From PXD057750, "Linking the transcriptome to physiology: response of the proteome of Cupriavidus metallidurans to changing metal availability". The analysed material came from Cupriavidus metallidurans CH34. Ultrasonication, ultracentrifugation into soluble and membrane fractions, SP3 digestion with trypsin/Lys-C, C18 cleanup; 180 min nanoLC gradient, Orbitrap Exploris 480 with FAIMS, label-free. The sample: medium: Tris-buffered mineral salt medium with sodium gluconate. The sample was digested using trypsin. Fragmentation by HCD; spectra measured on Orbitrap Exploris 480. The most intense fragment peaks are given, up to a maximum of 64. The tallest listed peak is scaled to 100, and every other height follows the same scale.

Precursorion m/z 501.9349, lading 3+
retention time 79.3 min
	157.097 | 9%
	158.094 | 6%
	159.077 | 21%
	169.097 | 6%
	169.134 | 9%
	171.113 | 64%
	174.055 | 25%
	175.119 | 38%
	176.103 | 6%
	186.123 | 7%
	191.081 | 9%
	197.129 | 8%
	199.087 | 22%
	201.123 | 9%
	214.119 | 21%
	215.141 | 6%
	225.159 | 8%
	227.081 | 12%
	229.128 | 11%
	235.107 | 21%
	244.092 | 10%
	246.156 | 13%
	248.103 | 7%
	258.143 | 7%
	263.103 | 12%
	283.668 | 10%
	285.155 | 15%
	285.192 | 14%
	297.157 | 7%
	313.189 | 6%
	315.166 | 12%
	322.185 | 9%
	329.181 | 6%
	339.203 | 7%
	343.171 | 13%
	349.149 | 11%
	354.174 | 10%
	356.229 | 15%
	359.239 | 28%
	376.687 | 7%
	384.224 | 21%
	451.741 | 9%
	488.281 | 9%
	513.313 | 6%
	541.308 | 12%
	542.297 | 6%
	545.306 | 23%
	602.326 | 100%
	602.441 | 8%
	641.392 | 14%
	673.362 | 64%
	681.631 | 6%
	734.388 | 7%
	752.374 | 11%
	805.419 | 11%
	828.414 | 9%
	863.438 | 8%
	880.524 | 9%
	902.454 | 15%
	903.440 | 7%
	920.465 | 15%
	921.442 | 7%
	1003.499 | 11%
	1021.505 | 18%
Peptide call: VAVGGVTGW(kyn)AGGELAR
Confidence: 90%
Modified residues: oxidation to kynurenine on W9
Elemental formula: C65H106N20O21
Backbone bonds with an ion: 12 of 15
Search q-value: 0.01
From protein: 4-hydroxy-tetrahydrodipicolinate reductase (Rmet_3210, Q1LIE4)
Interpreted peaks:
ion	m/z
y1	175.119
y2	246.156
y3	359.239
y4	488.281
y5	545.306
y6	602.326
y7	673.362
y8	863.438
y9	920.465
y10	1021.505
b2	171.113
b5	384.224
y1-NH3	158.094
y2-NH3	229.128
y9-H2O	902.454
y9-NH3	903.440
y10-H2O	1003.499
a5	356.229
internal-VG	157.097
internal-TG	159.077
internal-VT	201.123
internal-VGG	214.119
internal-GGE	244.092
internal-GW(kyn)	248.103
internal-GVT	258.143
internal-AVGG	285.155
internal-VGGV	313.189
internal-GGVT	315.166
internal-TGW(kyn)	349.149